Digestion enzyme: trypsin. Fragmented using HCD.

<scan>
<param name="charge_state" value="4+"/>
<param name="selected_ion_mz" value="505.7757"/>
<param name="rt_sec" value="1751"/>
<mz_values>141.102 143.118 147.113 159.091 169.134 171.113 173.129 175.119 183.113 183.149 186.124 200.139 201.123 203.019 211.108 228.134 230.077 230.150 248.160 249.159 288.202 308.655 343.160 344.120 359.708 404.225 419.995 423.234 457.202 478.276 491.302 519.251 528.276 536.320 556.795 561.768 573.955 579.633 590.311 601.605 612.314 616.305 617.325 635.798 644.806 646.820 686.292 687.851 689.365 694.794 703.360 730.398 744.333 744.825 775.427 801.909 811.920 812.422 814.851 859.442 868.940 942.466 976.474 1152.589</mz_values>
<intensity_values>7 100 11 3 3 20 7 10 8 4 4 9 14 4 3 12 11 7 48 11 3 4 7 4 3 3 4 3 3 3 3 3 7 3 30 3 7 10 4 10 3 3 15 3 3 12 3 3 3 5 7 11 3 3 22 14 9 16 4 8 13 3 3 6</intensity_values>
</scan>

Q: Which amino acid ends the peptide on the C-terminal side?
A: K, that is, lysine.

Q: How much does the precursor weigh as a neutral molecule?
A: 2019.074 Da, i.e. (m/z − 1.00728) × 4.

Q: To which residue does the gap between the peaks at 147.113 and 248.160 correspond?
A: Peak-to-peak difference 101.047; matches threonine (T), residue mass 101.048.

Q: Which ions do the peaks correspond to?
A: 147.113 y1+; 248.160 y2+; 590.311 y5+; 359.708 y6++; 775.427 y7+; 1152.589 y10+; 811.920 y14++; 868.940 y15++; 579.633 y15+++; 617.325 y16+++; 171.113 b2+; 230.150 y2-H2O+; 143.118 a2+; 186.124 int. GK; 200.139 int. LN-CO; 228.134 int. LN; 230.077 int. ND; 343.160 int. LND; 344.120 int. NDN; 457.202 int. LNDN; 812.422 y14++ isotope

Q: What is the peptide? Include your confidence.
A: GILNDNIKDYVGKNLDTK (prob. 99%)

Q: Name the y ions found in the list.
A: y1, y2, y5, y6, y7, y10, y14, y15 and y16.

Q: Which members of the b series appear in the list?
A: b2.

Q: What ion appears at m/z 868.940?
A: The peak at m/z 868.940 belongs to y15++, i.e. the last 15 residues (NDNIKDYVGKNLDTK), charge 2+.